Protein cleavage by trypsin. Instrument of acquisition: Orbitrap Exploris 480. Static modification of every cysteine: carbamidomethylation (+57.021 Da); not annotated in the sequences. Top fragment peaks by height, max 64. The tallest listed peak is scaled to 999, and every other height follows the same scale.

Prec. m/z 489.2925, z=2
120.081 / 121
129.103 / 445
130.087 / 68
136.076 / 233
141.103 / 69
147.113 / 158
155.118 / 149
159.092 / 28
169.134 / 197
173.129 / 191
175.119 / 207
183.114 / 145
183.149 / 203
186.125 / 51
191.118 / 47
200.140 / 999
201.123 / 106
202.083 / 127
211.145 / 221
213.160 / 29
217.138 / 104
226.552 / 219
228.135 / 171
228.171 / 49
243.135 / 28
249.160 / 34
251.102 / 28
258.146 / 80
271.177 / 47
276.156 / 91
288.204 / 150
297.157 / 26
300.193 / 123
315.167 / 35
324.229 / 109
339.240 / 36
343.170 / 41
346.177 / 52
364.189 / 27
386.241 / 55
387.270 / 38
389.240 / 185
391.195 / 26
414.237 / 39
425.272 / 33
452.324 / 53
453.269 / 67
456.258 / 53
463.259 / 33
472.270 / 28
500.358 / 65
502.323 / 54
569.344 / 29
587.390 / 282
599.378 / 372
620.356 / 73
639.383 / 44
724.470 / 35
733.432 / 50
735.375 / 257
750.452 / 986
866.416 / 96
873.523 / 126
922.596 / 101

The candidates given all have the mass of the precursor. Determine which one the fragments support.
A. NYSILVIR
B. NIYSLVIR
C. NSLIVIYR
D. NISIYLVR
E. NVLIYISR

NIYSLVIR, labeled B. Series b and y, matched ions: 4 for A, 8 for B, 3 for C, 5 for D and 1 for E.

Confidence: high, 99%
Peak labels: imm. Y = 136.076, y1 = 175.119, a2 = 200.140, b2 = 228.135, y2-NH3 = 271.177, y2 = 288.204, internal SLV = 300.193, internal IYS-H2O = 346.177, internal IYS = 364.189, y3 = 387.270, b3 = 391.195, internal YSLV = 463.259, y4 = 500.358, y5 = 587.390, y6-NH3 = 733.432, y6 = 750.452